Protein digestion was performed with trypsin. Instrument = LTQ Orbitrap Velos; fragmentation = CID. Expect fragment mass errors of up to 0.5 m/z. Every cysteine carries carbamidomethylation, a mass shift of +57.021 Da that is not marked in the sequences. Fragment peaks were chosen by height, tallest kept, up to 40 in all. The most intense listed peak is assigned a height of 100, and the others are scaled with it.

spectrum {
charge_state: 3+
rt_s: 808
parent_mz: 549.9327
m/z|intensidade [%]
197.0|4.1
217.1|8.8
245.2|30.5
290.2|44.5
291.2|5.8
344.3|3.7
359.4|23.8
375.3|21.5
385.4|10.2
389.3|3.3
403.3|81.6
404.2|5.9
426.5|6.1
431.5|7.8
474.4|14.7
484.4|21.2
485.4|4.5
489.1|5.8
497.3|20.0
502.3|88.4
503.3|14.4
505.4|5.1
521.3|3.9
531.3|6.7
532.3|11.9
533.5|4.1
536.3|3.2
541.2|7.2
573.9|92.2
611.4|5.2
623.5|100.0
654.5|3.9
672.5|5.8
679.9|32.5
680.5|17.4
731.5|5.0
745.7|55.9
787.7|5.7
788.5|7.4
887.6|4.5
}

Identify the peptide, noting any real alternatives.
SAMIVGIDSYHDPSR, probability 99%

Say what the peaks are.
359.4: y3
611.4: y5
431.5: y7++
573.9: y10++
623.5: y11++
679.9: y12++
745.7: y13++
497.3: y13+++
290.2: b3
403.3: b4
502.3: b5
672.5: b7
536.3: y9-H2O++
484.4: b5-H2O
654.5: b7-H2O
375.3: a4
531.3: a6
385.4: b8-H2O++ or b4-H2O
474.4: y4 or a5
404.2: b4 iso1
485.4: b5-H2O iso1
503.3: b5 iso1

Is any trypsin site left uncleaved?
No site was missed.

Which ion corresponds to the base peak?
The peak at m/z 623.5 is assigned to y11++, which represents the last 11 residues (VGIDSYHDPSR), charge 2+.

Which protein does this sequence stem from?
Piwi-like protein Ago3 (AGO3, A9ZSZ2), residues 690 to 704 (other genes whose proteins hold it: 3).